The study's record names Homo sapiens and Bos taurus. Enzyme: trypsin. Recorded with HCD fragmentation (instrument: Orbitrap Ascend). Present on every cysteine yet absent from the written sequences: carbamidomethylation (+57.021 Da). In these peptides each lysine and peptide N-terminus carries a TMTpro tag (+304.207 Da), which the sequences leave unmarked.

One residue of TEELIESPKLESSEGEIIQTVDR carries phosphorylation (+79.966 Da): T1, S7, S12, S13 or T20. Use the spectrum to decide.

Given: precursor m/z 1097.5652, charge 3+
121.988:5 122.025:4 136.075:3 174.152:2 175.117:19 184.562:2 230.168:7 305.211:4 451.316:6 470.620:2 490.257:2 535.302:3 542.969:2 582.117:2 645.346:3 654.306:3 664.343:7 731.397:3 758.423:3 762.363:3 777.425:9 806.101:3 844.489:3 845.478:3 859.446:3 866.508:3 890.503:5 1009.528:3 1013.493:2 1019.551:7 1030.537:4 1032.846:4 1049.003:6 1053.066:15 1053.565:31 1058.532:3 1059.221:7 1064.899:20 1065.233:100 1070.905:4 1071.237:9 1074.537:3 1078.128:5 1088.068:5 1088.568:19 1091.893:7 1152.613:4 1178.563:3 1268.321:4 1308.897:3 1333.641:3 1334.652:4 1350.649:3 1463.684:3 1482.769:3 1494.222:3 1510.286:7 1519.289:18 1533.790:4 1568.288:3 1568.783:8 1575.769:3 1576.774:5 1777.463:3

Answer: S7 (TEELIES[+79.9663]PKLESSEGEIIQTVDR). The ions y16++ at 1053.066, y12 at 1333.641 and y14 at 1575.769 fit S7 and not S12. Looking at b3 at 664.343, b4 at 777.425 and b6 at 1019.551, the match is with S7, not with T1. Looking at y16++ at 1053.066, y12 at 1333.641 and y14 at 1575.769, the match is with S7, not with S13.

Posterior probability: 99%
Annotation: y1 = 175.117; cleaved tag = 305.211; y4 = 490.257; b2 = 535.302; b3 = 664.343; y6 = 731.397; b4 = 777.425; y7 = 844.489; b5 = 890.503; b6 = 1019.551; y9 = 1030.537; y16++ = 1053.066; y16++ M+1 = 1053.565; precursor-H3PO4+++ = 1064.899; b7-H3PO4 = 1088.568; precursor-NH3+++ = 1091.893; y12 = 1333.641; y12 M+1 = 1334.652; y14 = 1575.769; y14 M+1 = 1576.774